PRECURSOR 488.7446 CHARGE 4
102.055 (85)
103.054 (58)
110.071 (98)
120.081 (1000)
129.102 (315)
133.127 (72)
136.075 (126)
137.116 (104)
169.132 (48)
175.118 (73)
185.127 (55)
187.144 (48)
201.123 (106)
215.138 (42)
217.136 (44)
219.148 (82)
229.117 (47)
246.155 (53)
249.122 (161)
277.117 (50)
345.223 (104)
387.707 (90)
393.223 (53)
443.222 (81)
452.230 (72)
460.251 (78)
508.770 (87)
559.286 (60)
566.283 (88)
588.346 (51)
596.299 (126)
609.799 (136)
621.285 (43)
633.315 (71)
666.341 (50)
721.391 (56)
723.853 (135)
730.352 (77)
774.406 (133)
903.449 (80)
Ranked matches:
1) FETKDISDIEGEKDGIR: 99%
Modifications: none
Chemical formula: C83H134N22O32
Calculated monoisotopic mass: 1950.9535 Da
Precursor error: -2.1 ppm
Source protein: Hexokinase-2 (HK2, P52789)
Protein's organism: Homo sapiens
Neutral mass: 1950.949 Da
Labelled peaks: 120.08 = F immonium, 249.12 = a2, 609.80 = y11 2+, 723.85 = y13 2+, 774.41 = y7, 201.12 = int IS, 345.22 = y3, 387.71 = y7 2+, 566.28 = y10 2+, 508.77 = y9 2+, 102.06 = E immonium, 443.22 = y4-NH3, 903.45 = y8, 460.25 = y4, 175.12 = y1, 452.23 = y8 2+, 559.29 = y15 3+, 588.35 = y5, 666.34 = y12 2+, 277.12 = b2, 229.12 = int DI, 621.29 = b5

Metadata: Sample origin: Homo sapiens. Experimental condition: extract: whole proteome; method: triplex SILAC (light/medium/heavy), basic reversed-phase fractionation, Q Exactive; silac mix: light lenalidomide 1 uM, medium lenalidomide 10 uM, heavy DMSO; fraction: 12. Proteins were digested with trypsin. MS2 fragmentation method: HCD.